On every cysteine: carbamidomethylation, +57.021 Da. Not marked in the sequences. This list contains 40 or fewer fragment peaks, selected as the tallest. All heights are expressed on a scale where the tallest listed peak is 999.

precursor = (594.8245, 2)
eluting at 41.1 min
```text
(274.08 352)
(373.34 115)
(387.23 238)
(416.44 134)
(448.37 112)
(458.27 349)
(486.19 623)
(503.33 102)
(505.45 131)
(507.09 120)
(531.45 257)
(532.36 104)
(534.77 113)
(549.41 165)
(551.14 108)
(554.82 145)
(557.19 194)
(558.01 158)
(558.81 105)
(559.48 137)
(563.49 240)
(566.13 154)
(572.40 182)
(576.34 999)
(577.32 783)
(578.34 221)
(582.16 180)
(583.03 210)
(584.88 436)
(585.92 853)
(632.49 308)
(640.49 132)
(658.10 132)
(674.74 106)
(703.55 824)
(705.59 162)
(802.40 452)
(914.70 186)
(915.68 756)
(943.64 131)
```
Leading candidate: LCLVATDVAAR (99%)
Modified residues: only the fixed ones; Molecular formula: C50H89N15O16S; Calculated mass: 1187.6332 Da; Precursor mass error: +1.0 ppm; Matched intensity: 51%; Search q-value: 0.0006; From protein: Putative DEAD-box RNA helicase HEL64 (HEL64, Q26696)
Annotation: 274.08 b2; 387.23 b3; 416.44 y4; 458.27 y9++ or a4; 486.19 b4; 531.45 y5; 532.36 y5 iso1; 557.19 b5; 585.92 precursor-H2O++; 632.49 y6; 640.49 b6-H2O; 703.55 y7; 802.40 y8; 915.68 y9; 943.64 b9

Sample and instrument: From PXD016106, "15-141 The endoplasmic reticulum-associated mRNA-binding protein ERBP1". Sample: Trypanosoma brucei. Tandem affinity purification of TAP-ERBP1 (IgG sepharose, TEV cleavage, calmodulin column, EGTA elution) from bloodstream-form T. brucei; co-purifying proteins analysed by LC-MS on an LTQ Orbitrap; label-free quantification. Sample details: material: bloodstream-form cells, affinity-purified protein complexes; extract: tandem affinity purification eluate. Protein digestion was performed with trypsin. Acquisition details: instrument LTQ Orbitrap, fragmentation CID. MS2 resolution: low (0.5 m/z tolerance).